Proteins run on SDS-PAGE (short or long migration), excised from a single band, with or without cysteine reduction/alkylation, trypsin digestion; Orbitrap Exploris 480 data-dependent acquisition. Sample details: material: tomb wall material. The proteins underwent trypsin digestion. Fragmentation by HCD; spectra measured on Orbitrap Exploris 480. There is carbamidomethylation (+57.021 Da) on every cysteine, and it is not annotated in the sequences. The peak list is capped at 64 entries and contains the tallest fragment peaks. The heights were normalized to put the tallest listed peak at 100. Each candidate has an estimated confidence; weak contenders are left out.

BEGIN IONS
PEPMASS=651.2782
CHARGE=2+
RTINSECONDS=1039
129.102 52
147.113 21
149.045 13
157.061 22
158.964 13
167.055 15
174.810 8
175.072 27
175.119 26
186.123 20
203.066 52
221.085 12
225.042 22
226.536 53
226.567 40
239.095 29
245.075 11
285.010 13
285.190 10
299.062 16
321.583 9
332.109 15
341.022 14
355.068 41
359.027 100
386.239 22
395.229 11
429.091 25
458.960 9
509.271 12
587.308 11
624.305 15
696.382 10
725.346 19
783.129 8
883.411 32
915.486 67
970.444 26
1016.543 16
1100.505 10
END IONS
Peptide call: SDESGTTDNFTK (confidence 99%)
PTMs: none
Molecular formula: C52H80N14O25
Explained intensity: 28%
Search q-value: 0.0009
Order not fixed by the main ion series: S1-D2, G5-T6, T7-D8, F10-T11
Ions assigned: 147.113 = y1, 395.229 = y3, 509.271 = y4, 725.346 = y6, 883.411 = y8, 970.444 = y9, 203.066 = b2, 332.109 = b3, 129.102 = y1-H2O, 175.072 = a2